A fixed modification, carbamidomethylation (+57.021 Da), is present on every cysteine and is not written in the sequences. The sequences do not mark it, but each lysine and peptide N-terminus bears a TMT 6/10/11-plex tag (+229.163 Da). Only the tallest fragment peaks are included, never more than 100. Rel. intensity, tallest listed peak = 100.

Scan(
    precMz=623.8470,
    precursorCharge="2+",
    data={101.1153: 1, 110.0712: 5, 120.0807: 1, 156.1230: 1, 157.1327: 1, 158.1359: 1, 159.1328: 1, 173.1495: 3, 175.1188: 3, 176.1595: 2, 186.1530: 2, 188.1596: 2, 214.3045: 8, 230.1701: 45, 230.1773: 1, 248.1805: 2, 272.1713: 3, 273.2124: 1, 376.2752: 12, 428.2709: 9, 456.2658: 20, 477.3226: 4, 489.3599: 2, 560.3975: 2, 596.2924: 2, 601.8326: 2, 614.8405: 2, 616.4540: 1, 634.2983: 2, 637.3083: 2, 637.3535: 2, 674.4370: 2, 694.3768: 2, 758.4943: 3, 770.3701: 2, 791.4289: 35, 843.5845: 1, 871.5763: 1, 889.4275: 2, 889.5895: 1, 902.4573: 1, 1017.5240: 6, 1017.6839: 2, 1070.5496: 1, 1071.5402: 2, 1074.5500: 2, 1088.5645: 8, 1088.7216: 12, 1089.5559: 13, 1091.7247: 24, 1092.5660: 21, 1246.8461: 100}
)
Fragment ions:
376.2752 → y1
477.3226 → y2
637.3535 → y3
694.3768 → y4
791.4289 → y5
456.2658 → b2
770.3701 → b5
902.4573 → y6-H2O
428.2709 → a2
614.8405 → prec-H2O²⁺
230.1701 → tag ion
Proposed peptide: PEPGCTK
Est. probability: 99%
Monoisotopic mass: 1245.6793 Da
Share of listed intensity explained: 34%
Bonds covered: 5 of 6
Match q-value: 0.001
Source protein: Small proline-rich protein 3 (SPRR3, Q9UBC9)
Organism: Homo sapiens
Observed mass: 1245.679 Da
Specificity: one end was not made by the enzyme

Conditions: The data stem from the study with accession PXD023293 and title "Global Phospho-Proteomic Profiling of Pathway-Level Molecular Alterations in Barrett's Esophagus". The specimen is from Homo sapiens. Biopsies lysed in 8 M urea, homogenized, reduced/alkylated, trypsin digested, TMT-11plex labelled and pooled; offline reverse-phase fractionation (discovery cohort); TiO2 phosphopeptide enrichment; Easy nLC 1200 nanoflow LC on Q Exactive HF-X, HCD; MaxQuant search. Recorded for this sample: material: esophageal biopsy; multiplexed: Barrett's esophagus, paired adjacent normal and non-Barrett's control biopsies. Protease: trypsin. Source instrument: Q Exactive HF-X. Multiply charged fragments may be listed at their singly charged m/z, since the data were charge-deconvoluted.